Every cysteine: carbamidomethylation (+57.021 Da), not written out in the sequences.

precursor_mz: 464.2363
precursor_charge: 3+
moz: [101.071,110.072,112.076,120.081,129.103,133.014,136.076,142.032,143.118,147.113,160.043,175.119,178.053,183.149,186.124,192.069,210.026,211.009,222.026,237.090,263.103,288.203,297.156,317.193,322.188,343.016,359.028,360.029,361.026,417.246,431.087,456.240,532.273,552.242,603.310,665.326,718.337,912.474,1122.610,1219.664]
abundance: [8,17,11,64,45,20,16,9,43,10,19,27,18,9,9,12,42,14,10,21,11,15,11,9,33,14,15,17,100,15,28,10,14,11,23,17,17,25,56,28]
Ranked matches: {"KTPAQFDADELR": "99%"}
Calculated monoisotopic mass: 1389.6888 Da | Source protein: Annexin A1 (ANXA1, P04083) | Protein positions: 113-124 | Precursor neutral mass: 1389.687 Da | Specificity: one end was not made by the enzyme | Order not shown by the fragments: K1-F6
Assigned peaks: 101.071 imm(Q), 120.081 imm(F), 175.119 y1, 288.203 y2, 417.246 y3, 532.273 y4, 603.310 y5, 718.337 y6

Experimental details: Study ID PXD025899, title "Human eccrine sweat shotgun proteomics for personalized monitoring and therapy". Sample origin: Homo sapiens. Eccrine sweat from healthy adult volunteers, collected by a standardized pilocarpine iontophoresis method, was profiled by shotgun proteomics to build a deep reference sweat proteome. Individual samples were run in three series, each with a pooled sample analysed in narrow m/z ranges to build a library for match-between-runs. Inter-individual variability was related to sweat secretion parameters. Digestion of the proteins employed trypsin. Spectra from Q Exactive Plus. Charge deconvolution was applied to those fragments whose charge was readable.